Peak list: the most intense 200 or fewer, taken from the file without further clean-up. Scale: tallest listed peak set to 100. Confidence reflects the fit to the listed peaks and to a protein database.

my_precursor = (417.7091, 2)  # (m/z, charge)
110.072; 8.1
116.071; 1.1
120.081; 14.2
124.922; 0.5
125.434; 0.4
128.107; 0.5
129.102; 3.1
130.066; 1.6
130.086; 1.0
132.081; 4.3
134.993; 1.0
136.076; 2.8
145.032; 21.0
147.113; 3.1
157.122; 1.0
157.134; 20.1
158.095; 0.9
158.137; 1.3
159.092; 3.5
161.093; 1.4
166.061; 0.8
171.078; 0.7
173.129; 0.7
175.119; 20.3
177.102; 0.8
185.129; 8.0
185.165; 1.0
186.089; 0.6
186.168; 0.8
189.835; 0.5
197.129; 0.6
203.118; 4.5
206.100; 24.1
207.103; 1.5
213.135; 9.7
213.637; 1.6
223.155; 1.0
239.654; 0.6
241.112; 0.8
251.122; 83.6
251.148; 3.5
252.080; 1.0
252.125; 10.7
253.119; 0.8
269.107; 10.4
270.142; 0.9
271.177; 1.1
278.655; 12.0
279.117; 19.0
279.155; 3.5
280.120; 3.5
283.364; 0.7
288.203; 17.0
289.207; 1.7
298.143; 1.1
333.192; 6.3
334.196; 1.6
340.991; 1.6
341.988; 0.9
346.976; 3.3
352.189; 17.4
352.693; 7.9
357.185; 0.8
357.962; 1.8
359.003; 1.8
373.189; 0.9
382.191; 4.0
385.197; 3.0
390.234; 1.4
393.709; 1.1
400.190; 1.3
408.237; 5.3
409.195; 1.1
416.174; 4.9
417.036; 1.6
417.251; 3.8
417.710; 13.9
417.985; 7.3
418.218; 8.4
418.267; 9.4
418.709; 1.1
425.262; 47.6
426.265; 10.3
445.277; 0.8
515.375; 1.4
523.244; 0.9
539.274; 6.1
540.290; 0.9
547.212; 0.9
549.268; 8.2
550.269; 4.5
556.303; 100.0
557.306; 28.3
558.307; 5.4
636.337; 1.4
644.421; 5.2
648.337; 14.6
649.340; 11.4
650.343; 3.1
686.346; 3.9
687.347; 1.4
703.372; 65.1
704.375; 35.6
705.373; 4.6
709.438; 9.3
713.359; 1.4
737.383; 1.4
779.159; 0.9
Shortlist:
  MFMHLR (0.99)
Error: -0.5 ppm
Bond coverage: 5 of 5
Protein match: Protein Jade-3 (JADE3, Q92613)
Position in protein: 471-476
Species: Homo sapiens
Precursor neutral mass: 833.404 Da
Labelled peaks:
- imm. H, 110.072
- imm. F, 120.081
- y1-NH3, 158.095
- y1, 175.119
- internal-MH-CO, 241.112
- a2, 251.122
- a2 M+1, 252.125
- internal-MH, 269.107
- y4-NH3(2+), 270.142
- y2-NH3, 271.177
- y4(2+), 278.655
- b2, 279.117
- y4(2+) M+1, 279.155
- b2 M+1, 280.120
- y2, 288.203
- y2 M+1, 289.207
- y5(2+), 352.189
- y5(2+) M+1, 352.693
- internal-MHL, 382.191
- y3-NH3, 408.237
- precursor-NH3(2+), 409.195
- internal-FMH, 416.174
- precursor(2+), 417.710
- y3, 425.262
- y3 M+1, 426.265
- y4-NH3, 539.274
- b4, 547.212
- y4, 556.303
- y4 M+1, 557.306
- y4 M+2, 558.307
- y5-NH3, 686.346
- y5-NH3 M+1, 687.347
- y5, 703.372
- y5 M+1, 704.375
- y5 M+2, 705.373

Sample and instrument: Taxonomy: Homo sapiens. Peptides were generated by digestion with trypsin. Precursors were fragmented using HCD.